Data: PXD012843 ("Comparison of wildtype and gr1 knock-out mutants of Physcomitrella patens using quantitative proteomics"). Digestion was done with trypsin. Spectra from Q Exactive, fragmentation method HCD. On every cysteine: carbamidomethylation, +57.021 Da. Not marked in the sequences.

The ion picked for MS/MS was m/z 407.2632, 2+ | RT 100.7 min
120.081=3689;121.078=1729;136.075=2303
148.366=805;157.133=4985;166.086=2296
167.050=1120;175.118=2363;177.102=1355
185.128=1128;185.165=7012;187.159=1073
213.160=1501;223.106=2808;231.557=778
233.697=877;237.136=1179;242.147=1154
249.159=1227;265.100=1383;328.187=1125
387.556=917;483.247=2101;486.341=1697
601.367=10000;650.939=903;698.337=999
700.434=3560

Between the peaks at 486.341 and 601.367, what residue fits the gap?
Here the gap is 115.026, a match for aspartate (D) with its residue mass of 115.027.

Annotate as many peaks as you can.
y1 175.12 | a2 185.17 | b2 213.16 | b3 328.19 | y4 486.34 | y5 601.37 | y6 700.43

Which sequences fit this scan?
IVDVLVR
Confidence: 0.95
Competing matches: none

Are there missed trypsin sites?
No missed cleavages.

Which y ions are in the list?
y1, y4, y5 and y6.

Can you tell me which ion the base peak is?
The peak at m/z 601.367 belongs to y5, i.e. the last 5 residues (DVLVR), charge 1+.

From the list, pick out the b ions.
b2 and b3.